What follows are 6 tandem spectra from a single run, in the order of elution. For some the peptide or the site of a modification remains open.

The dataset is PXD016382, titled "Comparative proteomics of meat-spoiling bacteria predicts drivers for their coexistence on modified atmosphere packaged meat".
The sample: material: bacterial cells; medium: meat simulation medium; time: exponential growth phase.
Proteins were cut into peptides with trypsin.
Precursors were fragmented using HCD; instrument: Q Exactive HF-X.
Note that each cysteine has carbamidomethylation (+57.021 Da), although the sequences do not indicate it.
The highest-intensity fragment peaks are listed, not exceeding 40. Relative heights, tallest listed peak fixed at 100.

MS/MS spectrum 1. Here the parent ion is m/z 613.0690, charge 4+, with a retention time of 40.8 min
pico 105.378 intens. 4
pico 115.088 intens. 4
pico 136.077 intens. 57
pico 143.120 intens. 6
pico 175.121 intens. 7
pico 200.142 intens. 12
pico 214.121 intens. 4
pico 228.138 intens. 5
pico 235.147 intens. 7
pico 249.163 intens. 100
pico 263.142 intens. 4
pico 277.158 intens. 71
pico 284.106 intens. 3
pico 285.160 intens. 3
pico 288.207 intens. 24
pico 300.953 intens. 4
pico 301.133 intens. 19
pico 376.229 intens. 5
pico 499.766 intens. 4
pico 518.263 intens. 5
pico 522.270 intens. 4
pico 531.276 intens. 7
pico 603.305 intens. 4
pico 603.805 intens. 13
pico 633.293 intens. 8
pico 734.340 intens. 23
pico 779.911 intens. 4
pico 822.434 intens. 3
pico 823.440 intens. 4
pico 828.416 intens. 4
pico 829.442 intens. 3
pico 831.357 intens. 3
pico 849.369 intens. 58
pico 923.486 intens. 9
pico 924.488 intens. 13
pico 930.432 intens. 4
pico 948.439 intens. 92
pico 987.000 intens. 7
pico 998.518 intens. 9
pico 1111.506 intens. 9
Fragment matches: 136.077 -> immonium Y | 987.000 -> y17^2 | 115.088 -> a2 | 779.911 -> y13^2 | 829.442 -> y14^2
Ranked matches:
1. AAYGIGEEVVEEEKTEPVKNEK via the M+1 peak (40%)

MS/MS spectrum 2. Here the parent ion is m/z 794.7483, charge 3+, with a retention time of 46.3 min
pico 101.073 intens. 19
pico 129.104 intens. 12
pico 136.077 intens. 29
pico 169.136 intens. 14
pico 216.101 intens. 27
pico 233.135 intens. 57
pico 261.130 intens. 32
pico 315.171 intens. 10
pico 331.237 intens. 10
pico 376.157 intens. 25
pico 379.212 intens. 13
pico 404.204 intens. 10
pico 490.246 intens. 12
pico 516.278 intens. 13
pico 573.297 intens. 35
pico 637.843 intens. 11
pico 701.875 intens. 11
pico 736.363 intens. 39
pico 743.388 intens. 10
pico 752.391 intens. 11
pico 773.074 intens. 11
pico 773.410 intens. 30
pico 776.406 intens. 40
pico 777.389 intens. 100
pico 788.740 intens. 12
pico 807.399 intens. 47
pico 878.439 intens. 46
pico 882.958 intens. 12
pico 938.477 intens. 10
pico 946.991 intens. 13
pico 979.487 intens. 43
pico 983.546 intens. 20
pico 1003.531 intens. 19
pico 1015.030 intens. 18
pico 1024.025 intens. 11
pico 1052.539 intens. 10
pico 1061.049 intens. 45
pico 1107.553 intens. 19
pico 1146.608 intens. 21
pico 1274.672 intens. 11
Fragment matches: 233.135 -> a2 | 807.399 -> y7 | 878.439 -> y8 | 1061.049 -> y18^2 | 979.487 -> y9 | 736.363 -> y6 | 573.297 -> y5 | 261.130 -> b2 | 773.410 -> b6 | 136.077 -> immonium Y | 376.157 -> b3 | 1146.608 -> b9 | 983.546 -> b8 | 101.073 -> immonium Q | 1107.553 -> y10 | 1003.531 -> y17^2 | 379.212 -> y3 | 516.278 -> y4 | 946.991 -> y16^2 | 490.246 -> y9^2 | 788.740 -> precursor-NH3^3 | 882.958 -> y15^2 | 637.843 -> b10^2 | 1274.672 -> b10 | 752.391 -> b12^2 | 701.875 -> b11^2 | 773.074 -> precursor-CH4SO^3 | 1052.539 -> y18-NH3^2 | 938.477 -> y16-NH3^2 | 743.388 -> b12-H2O^2 | 404.204 -> y7^2
Ranked matches:
1. M(+15.99)LDLQRPIYQQTAAYGHFGR via the M+1 peak (99%)
Modifications: oxidation on M1
Share of listed intensity explained: 74%
From protein: S-adenosylmethionine synthase (metK, A0AAW9K2M7)
Location: 355-374
Taxon: Carnobacterium maltaromaticum
Stretches of unproven order: M1-L2, P7-I8, F18-R20

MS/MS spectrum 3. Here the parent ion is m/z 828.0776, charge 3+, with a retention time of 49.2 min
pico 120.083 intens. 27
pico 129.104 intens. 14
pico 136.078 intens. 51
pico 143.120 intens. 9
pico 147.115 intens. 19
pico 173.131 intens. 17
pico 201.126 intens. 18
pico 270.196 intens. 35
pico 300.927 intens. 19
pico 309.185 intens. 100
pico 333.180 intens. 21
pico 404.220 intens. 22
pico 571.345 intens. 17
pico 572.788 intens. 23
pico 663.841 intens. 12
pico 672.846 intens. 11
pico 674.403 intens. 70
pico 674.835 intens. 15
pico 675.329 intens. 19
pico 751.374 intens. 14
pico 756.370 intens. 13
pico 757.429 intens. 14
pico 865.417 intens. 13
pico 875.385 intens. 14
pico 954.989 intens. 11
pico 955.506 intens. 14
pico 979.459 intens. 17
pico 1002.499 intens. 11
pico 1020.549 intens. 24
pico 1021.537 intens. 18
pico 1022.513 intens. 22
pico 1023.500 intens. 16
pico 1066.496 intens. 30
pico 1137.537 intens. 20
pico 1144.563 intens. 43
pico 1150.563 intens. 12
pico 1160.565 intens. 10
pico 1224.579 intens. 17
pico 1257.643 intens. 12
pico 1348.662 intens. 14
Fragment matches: 1144.563 -> b11 | 270.196 -> b2 | 1066.496 -> y10 | 120.083 -> immonium F | 572.788 -> b11^2 | 404.220 -> y4 | 333.180 -> y3 | 1137.537 -> y11 | 147.115 -> y1 | 1224.579 -> y12 | 571.345 -> b5 | 979.459 -> y9 | 751.374 -> y7 | 757.429 -> b6 | 129.104 -> y1-H2O | 865.417 -> y8 | 1257.643 -> b12 | 663.841 -> b13-H2O^2 | 672.846 -> b13^2 | 1002.499 -> y10-CH4SO | 1160.565 -> y12-CH4SO
Ranked matches:
1. RLPGFWGGSADLSASNNTM(+15.99)VAGEK via the M+1 peak (99%)
Modifications: oxidation on M19
Share of listed intensity explained: 46%
From protein: Transketolase (tkt, A0AAW9JZU0)
Location: 369-392
Taxon: Carnobacterium maltaromaticum
Stretches of unproven order: R1-L2, P3-F5, G7-D11, T18-V20, G22-E23

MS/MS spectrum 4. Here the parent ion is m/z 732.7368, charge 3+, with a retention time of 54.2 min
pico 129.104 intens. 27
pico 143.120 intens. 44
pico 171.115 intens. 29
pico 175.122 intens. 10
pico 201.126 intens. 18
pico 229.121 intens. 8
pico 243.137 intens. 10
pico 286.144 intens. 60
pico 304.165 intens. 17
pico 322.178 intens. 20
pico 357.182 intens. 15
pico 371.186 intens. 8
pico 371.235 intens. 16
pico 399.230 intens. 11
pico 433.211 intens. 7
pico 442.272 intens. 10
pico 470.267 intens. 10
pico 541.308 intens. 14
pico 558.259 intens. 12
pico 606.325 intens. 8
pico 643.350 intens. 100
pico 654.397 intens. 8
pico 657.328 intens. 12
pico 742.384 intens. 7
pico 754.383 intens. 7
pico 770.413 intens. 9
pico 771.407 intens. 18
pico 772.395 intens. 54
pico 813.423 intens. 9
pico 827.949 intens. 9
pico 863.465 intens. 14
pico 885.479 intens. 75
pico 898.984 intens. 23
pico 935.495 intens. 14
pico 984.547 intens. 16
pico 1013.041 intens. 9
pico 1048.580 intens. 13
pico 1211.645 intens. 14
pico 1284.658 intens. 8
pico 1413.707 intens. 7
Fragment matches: 643.350 -> y5 | 885.479 -> y7 | 286.144 -> b3 | 772.395 -> y6 | 143.120 -> a2 | 171.115 -> b2 | 898.984 -> y16^2 | 322.178 -> y5^2 | 201.126 -> internal-LD-CO | 771.407 -> y13^2 | 304.165 -> y2 | 371.235 -> a4 | 984.547 -> y8 | 541.308 -> b6 | 1211.645 -> b12 | 863.465 -> y15^2 | 399.230 -> b4 | 175.122 -> y1 | 243.137 -> internal-IE | 442.272 -> a5 | 470.267 -> b5 | 827.949 -> y14^2 | 1013.041 -> y18^2 | 229.121 -> internal-LD | 1284.658 -> y11 | 606.325 -> b12^2 | 654.397 -> b7 | 1413.707 -> y12 | 754.383 -> y6-H2O | 433.211 -> y3
Ranked matches:
1. GLDIAAIKEGNEVIEPLEER via the M+1 peak (99%)
Modifications: none
Share of listed intensity explained: 84%
From protein: DNA-directed RNA polymerase subunit beta' (rpoC, A0AAW9JXY1)
Location: 830-849
Taxon: Carnobacterium maltaromaticum
Stretches of unproven order: G1-L2, G10-E12, P16-L17

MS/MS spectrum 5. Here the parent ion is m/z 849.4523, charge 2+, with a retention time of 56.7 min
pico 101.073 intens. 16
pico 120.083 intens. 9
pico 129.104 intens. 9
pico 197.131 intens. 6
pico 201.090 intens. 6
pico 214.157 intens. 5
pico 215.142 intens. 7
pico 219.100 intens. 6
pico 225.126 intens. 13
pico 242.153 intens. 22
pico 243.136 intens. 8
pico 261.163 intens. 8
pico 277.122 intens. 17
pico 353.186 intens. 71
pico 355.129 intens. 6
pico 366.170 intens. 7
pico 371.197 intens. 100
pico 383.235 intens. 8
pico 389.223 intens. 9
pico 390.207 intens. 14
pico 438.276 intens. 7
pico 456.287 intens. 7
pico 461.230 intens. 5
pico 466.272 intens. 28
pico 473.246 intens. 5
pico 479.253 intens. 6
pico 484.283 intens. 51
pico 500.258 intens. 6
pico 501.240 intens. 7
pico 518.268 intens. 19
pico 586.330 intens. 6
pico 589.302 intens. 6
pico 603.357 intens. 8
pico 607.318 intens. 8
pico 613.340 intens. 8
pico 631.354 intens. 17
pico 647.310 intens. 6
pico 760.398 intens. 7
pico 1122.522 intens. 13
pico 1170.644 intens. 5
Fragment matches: no ion series assigned
Ranked matches: unknown

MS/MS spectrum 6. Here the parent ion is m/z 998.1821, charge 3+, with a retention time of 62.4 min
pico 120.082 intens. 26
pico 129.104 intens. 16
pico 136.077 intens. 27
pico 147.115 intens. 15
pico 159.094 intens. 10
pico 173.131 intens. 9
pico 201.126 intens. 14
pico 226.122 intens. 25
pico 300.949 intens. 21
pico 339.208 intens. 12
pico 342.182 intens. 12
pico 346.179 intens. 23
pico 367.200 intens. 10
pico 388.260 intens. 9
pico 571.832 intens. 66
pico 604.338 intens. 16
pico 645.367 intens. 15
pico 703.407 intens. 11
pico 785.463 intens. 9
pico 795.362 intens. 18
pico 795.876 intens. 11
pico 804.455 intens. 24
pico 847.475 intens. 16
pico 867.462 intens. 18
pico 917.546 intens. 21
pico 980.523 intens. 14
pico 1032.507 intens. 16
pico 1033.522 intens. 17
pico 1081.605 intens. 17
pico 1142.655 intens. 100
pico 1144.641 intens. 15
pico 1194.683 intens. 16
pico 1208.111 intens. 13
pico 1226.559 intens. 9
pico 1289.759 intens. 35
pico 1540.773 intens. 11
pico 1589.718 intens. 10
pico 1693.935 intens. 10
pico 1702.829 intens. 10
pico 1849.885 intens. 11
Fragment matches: 1142.655 -> y11 | 571.832 -> y11^2 | 136.077 -> immonium Y | 120.082 -> immonium F | 226.122 -> internal-PQ | 804.455 -> y8 | 346.179 -> b3-H2O | 917.546 -> y9 | 795.362 -> b13^2 | 604.338 -> y6 | 129.104 -> y1-H2O | 645.367 -> y12^2 | 147.115 -> y1 | 201.126 -> b2 | 339.208 -> internal-PQL | 703.407 -> y7 | 1849.885 -> b15 | 1589.718 -> b13 | 1702.829 -> b14 | 388.260 -> y4 | 173.131 -> a2
Ranked matches:
1. VTYLTPNEHEFEELFPQLTVSEGLAK via the M+1 peak (85%)
Modifications: none
Share of listed intensity explained: 63%
From protein: Ribokinase (rbsK, A0AAW9K6Q3)
Location: 177-202
Taxon: Carnobacterium maltaromaticum
Stretches of unproven order: V1-T2, Y3-E13, P16-Q17, S21-E22, G23-A25